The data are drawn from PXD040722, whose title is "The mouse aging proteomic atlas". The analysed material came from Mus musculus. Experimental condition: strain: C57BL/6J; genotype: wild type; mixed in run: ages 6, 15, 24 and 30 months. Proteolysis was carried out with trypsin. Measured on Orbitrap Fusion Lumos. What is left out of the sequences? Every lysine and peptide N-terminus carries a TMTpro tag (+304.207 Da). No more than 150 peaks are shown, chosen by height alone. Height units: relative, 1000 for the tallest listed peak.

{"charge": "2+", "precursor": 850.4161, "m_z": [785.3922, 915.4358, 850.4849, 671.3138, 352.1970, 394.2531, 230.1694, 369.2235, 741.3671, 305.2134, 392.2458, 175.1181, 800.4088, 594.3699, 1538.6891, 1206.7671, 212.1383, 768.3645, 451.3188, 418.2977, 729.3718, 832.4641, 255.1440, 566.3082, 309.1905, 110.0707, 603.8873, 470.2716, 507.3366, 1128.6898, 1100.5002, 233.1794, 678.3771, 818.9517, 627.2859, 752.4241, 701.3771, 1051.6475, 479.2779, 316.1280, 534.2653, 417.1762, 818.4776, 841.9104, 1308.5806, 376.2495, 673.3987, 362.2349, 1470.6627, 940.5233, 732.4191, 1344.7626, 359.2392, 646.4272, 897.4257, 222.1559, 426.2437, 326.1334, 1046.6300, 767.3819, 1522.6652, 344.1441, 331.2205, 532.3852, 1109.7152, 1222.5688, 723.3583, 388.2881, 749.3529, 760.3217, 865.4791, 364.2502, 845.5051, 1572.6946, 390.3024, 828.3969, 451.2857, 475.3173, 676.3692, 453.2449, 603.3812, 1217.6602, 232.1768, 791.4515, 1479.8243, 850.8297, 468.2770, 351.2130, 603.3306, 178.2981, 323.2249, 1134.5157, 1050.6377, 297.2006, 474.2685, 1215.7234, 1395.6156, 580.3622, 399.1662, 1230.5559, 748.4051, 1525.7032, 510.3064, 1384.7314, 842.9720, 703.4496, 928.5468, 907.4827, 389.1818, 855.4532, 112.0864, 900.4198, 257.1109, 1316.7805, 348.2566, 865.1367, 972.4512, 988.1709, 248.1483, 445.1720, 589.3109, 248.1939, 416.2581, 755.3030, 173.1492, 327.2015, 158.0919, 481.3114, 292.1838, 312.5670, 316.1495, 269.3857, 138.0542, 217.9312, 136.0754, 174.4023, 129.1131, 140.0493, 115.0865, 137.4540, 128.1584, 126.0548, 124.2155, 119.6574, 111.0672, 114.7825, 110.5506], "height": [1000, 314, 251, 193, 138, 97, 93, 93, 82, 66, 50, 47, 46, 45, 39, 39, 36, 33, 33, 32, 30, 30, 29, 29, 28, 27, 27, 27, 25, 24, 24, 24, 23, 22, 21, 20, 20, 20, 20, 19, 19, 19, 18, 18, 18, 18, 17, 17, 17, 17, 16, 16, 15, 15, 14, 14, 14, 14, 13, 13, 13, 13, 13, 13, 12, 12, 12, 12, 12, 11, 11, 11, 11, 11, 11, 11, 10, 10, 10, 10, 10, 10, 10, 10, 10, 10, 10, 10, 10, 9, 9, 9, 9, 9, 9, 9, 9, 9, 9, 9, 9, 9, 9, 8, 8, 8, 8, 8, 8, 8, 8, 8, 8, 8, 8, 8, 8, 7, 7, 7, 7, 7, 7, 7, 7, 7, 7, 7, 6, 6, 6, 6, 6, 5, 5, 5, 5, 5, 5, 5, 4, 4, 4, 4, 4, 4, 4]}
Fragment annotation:
y1	175.1181
y3	369.2235
y4	470.2716
y6	785.3922
y7	900.4198
y9	1134.5157
y11	1308.5806
b1	392.2458
b2	479.2779
b3	566.3082
b4	729.3718
b5	800.4088
b6	915.4358
b8	1230.5559
b11	1525.7032
y1-NH3	158.0919
y2-NH3	255.1440
y3-H2O	351.2130
y3-NH3	352.1970
y4-NH3	453.2449
y5-NH3	671.3138
y6-H2O	767.3819
y6-NH3	768.3645
b6-H2O	897.4257
a1	364.2502
a2	451.2857
a4	701.3771
internal-PW(+31.99)	316.1280
internal-PW(+31.99)T-H2O	399.1662
internal-PW(+31.99)T	417.1762
imm R-NH3	112.0864
imm R	129.1131
imm Y	136.0754
tag ion	305.2134
Putative peptide: SSSYADPW(+31.99)TPPR (prob. 90%)
Theoretical neutral mass: 1698.8174 Da
Precursor error: +0.1 ppm
Explained intensity: 55%
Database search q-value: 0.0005
Neutral mass: 1698.818 Da